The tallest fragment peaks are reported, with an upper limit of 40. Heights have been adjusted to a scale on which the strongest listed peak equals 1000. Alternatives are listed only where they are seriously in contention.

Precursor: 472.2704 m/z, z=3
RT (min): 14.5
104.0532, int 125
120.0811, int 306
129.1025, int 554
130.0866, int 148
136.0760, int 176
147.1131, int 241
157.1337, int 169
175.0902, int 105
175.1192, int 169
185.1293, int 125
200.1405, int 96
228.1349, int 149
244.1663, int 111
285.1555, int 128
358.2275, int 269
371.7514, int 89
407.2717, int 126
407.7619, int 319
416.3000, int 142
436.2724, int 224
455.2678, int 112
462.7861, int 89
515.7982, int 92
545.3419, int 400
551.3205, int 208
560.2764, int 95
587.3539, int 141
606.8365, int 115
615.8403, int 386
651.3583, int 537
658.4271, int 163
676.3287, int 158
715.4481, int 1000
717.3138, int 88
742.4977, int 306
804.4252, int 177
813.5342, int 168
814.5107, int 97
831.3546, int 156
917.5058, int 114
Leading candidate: LAEALLKDEKER, 0.99
Elemental formula: C61H107N17O21
Precursor error: +4.7 ppm
Matched intensity: 27%
Cleavages seen: 8 of 11
Source protein: Anthranilate synthase component 1 (trpE, Q6LYI5)
Species: Methanococcus maripaludis
Measured neutral mass: 1413.789 Da
Peak identities:
- a2+, 157.1337
- y1+, 175.1192
- b2+, 185.1293
- y8++, 515.7982
- y9++, 551.3205
- y10-H2O++, 606.8365
- y10++, 615.8403
- y11++, 651.3583
- y5+, 676.3287
- y6+, 804.4252
- y7+, 917.5058

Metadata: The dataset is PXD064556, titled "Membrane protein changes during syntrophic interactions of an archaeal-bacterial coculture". The study's record names Nitratidesulfovibrio vulgaris str. Hildenborough and Methanococcus maripaludis S2. The sample: treatment: monoculture; material: whole cells; medium: CCMA medium, anaerobic, 37 °C; time: stationary phase. The proteins were cleaved with trypsin. How were the spectra acquired? On Orbitrap Exploris 480, using HCD.